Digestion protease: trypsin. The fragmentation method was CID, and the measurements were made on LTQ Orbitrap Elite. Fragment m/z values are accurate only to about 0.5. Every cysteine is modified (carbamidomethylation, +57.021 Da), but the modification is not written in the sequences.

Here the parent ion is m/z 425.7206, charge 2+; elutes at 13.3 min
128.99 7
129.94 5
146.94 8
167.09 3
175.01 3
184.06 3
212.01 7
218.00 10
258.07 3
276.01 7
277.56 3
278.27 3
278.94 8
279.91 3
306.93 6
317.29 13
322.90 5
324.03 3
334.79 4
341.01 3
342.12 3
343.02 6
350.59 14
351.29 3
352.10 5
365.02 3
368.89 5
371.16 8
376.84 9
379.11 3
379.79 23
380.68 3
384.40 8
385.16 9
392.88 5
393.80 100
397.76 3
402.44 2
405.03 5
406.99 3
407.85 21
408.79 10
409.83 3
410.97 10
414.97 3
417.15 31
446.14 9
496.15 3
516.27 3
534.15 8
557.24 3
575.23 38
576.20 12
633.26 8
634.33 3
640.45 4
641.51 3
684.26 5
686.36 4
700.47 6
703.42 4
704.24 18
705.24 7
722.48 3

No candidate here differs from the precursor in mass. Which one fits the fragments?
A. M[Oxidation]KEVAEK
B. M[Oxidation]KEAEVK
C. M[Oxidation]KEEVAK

C, that is, M[Oxidation]KEEVAK. b and y ion matches: 8 for A, 8 for B and 12 for C.

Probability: 0.99
Explained peaks: 128.99 (y1-H2O); 146.94 (y1); 218.00 (y2); 258.07 (b2-H2O); 276.01 (b2); 317.29 (y3 or b5++); 405.03 (b3); 446.14 (y4); 534.15 (b4); 557.24 (y5-H2O); 575.23 (y5); 576.20 (y5 iso1); 633.26 (b5); 634.33 (b5 iso1); 703.42 (y6); 704.24 (b6); 705.24 (b6 iso1)